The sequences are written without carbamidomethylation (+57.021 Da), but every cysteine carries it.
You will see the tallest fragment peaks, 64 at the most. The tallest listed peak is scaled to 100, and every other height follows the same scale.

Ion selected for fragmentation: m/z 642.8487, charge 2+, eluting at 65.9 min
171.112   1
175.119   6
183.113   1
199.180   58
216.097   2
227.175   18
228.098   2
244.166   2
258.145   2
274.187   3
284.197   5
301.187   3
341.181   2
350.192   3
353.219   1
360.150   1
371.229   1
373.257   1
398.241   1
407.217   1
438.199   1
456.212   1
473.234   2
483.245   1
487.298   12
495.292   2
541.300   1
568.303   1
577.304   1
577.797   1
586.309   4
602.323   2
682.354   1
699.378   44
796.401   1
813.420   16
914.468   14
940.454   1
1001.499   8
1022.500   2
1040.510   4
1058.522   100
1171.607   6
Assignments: 175.119: y1 +R | 274.187: y2 +V | 373.257: y3 +V | 487.298: y4 +N | 602.323: y5 +D | 699.378: y6 +P | 350.192: y6^2 | 813.420: y7 +N | 407.217: y7^2 | 914.468: y8 +T | 1001.499: y9 +S | 1058.522: y10 +G | 1171.607: y11 +I | 227.175: b2 +II | 284.197: b3 +G | 371.229: b4 +S | 682.354: y6-17 | 796.401: y7-17 | 1040.510: y10-18 | 577.304: y11-18^2 | 577.797: y11-17^2 | 353.219: b4-18 | 568.303: b6-18 | 199.180: a2 | 171.112: internal IG | 216.097: internal TN | 258.145: internal IGS | 360.150: internal GSTN
Hits:
  IIGSTNPDNVVR: 99%
Modifications: none
Calculated monoisotopic mass: 1283.6834 Da
Precursor error: -0.4 ppm
Share of listed intensity explained: 92%
Bonds covered: 11 of 11
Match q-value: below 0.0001
Organism: Aquifex aeolicus
Order taken from the database: none

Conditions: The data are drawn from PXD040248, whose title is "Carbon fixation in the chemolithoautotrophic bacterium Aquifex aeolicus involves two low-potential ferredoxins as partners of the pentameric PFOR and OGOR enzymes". Origin (species): Aquifex aeolicus. Experimental condition: strain: VF5; material: cells; medium: SME mineral medium with thiosulfate under H2/CO2; time: late exponential phase; extract: total protein extract (5% SDS), S-Trap digestion. Digestion: trypsin. Tandem mass spectra were obtained on Q Exactive by means of HCD fragmentation.